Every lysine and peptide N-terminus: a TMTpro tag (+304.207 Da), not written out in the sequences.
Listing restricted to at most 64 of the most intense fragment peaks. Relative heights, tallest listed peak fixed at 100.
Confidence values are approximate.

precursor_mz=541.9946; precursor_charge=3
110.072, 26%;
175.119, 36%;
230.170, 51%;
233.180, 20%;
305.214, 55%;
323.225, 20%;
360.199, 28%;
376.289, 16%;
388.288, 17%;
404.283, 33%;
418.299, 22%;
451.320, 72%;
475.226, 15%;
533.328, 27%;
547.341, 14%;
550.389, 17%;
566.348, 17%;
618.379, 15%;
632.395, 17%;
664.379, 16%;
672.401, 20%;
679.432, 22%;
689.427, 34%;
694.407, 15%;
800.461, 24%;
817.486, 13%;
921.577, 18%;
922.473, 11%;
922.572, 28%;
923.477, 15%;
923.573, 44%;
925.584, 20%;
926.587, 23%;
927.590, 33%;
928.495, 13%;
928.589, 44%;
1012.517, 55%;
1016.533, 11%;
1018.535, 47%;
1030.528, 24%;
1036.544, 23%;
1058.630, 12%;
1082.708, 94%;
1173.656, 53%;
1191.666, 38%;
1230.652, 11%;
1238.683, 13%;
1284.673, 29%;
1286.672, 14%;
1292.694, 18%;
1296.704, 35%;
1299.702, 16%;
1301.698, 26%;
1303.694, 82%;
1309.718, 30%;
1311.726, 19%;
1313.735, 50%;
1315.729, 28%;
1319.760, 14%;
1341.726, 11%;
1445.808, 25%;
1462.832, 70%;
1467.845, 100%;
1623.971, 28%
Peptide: IRDQIQDK
Match confidence: high, 90%
Alternative assignments: nothing close
Molecular formula: C58[13C]14H124N16[15N]4O21
Calculated monoisotopic mass: 1622.9601 Da
Precursor error: +1.2 ppm
Cleavages seen: 6 of 7
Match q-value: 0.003
From protein: Nesprin-1 (SYNE1, Q8NF91)
Location: 5409-5416
Neutral mass: 1622.962 Da
Matched peaks: 451.320 -> y1; 566.348 -> y2; 694.407 -> y3; 418.299 -> b1; 689.427 -> b3; 817.486 -> b4; 1058.630 -> b6; 1173.656 -> b7; 672.401 -> b3-NH3; 800.461 -> b4-NH3; 1623.971 -> p; 305.214 -> tag ion

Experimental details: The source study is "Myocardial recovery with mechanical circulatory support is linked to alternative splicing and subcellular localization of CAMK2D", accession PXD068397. Organism: Homo sapiens. Digestion protease: trypsin. The data come from Q Exactive HF-X. The software merged each recognised isotope cluster into one peak at charge 1.